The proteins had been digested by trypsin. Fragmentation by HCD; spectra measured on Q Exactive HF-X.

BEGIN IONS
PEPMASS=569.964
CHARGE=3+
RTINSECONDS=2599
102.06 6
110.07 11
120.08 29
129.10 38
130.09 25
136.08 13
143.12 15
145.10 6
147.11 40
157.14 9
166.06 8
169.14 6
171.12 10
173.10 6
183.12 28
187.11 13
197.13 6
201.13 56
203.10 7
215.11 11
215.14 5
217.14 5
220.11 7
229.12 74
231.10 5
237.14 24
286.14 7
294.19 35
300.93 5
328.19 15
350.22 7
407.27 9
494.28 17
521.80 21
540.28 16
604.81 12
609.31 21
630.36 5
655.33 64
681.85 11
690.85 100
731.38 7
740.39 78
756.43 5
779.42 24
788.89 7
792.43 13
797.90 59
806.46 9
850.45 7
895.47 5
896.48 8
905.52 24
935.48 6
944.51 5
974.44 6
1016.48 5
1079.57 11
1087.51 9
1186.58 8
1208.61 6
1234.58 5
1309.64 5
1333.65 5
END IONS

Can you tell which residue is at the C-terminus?
Lysine, written K.

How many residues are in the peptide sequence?
Number of residues: 15.

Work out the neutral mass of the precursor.
A neutral mass of 1706.870 Da follows from (m/z − 1.00728) × 3.

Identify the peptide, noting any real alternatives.
LDVATEGTDRNELFK
P(correct): 0.99

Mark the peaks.
102.06  immonium E
120.08  immonium F
129.10  y1-18
130.09  y1-17
143.12  internal VA-28
145.10  internal AT-28
147.11  y1
171.12  internal VA
173.10  internal AT
187.11  internal DV-28
201.13  a2
203.10  internal TE-28
215.11  internal DV
229.12  b2
231.10  internal TE
286.14  internal DVA
294.19  y2
328.19  b3
407.27  y3
540.28  y9^2
604.81  y10^2
655.33  y11^2
681.85  y12-18^2
690.85  y12^2
731.38  y13-18^2
740.39  y13^2
788.89  y14-18^2
797.90  y14^2
806.46  y6
1079.57  y9
1208.61  y10

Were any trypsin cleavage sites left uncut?
1 missed: after R10.